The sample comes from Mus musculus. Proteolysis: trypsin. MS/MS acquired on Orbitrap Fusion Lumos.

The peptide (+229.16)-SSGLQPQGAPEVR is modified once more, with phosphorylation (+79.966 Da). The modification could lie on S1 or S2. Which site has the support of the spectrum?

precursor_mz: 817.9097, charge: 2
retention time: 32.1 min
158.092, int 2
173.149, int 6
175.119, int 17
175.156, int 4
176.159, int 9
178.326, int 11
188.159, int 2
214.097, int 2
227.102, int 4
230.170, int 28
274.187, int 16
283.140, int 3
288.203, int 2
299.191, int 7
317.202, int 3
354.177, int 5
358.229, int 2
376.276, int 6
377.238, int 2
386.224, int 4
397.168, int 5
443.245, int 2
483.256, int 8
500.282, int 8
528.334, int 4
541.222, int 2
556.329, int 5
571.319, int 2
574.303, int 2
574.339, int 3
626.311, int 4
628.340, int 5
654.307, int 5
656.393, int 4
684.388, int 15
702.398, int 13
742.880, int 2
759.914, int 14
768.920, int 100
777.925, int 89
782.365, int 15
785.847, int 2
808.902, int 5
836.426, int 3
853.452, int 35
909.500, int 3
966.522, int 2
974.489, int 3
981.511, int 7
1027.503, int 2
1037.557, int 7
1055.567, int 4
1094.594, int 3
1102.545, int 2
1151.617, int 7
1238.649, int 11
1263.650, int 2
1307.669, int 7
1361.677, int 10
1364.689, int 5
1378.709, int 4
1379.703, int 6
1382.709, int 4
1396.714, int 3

The modified site is S1, giving (+229.16)-S(+79.97)SGLQPQGAPEVR. The ions b1 at 397.168 and y12 at 1238.649 fit S1 and not S2.

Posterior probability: 0.98
What each peak is:
- precursor-H3PO4++, 768.920
- y8, 853.452
- cleaved tag, 230.170
- y1, 175.119
- y2, 274.187
- b5, 782.365
- b5-H3PO4, 684.388
- y12, 1238.649
- y4-NH3, 483.256
- y4, 500.282
- y11, 1151.617
- y9, 981.511
- b9-H3PO4, 1037.557
- b1, 397.168
- precursor-H2O++, 808.902
- b4-H3PO4, 556.329
- b4, 654.307
- int(QPQ), 354.177
- y6, 628.340
- b2-H3PO4, 386.224
- int(PE), 227.102
- a4, 626.311
- b7-H3PO4, 909.500
- y8-NH3, 836.426
- y10, 1094.594
- int(PQG), 283.140
- b11-H3PO4, 1263.650
- y5, 571.319
- b3, 541.222
- y1-NH3, 158.092
- b8-H3PO4, 966.522
- b3-H3PO4, 443.245